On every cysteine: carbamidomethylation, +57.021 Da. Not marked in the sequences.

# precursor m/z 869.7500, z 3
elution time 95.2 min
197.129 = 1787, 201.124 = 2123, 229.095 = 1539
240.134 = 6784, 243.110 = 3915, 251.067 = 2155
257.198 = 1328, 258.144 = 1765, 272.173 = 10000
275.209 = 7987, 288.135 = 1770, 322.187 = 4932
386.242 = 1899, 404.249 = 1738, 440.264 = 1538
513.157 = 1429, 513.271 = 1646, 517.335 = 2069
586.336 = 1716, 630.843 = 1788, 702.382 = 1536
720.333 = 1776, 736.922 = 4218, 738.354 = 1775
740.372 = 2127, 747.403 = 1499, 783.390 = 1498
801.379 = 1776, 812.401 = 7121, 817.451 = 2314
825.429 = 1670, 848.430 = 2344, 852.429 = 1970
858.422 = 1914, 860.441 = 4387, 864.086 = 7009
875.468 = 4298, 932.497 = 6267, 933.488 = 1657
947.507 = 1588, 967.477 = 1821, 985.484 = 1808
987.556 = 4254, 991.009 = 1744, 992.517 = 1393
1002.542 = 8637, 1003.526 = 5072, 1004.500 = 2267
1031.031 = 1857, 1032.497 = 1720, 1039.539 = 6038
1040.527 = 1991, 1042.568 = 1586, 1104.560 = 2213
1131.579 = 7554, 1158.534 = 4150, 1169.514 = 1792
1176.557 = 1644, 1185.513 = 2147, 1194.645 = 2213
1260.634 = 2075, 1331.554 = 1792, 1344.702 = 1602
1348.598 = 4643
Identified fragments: y2 +KK 275.209; y3 +E 404.249; y4 +L 517.335; y6 +NW 817.451; y8 +GQ 1002.542; y9 +E 1131.579; y15^2 932.497; y17^2 +VD 1039.539; y20^3 +NNE 812.401; b11 1185.513; b12 +Y 1348.598; y2-H2O 257.198; y3-H2O 386.242; y17-NH3^2 1031.031; b5-NH3 513.157; b12-NH3 1331.554; precursor-NH3^3 864.086
Sequence: GDNNEVDDRGLYKEGQNWLEKK
Estimated probability: 0.90
Theoretical neutral mass: 2606.2361 Da; Precursor mass error: -3.0 ppm; Intensity explained: 38%; Cleavages seen: 11 of 21; Protein match: Signal peptidase complex catalytic subunit SEC11C (SEC11C, Q9BY50); Location: 127-148; Measured neutral mass: 2606.228 Da; Order taken from the database: G1-D2, N3-E5, V6-D7, D8-L11, G15-Q16, N17-W18

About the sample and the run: The sample was taken from Homo sapiens. Sample conditions: material: colon mucosa biopsy (sigmoid); clinical group: ulcerative colitis (non-inflamed tissue); method: nanoLC C18, Q Exactive Plus, positive DDA, label-free. Protease used: trypsin. Fragmentation method: HCD.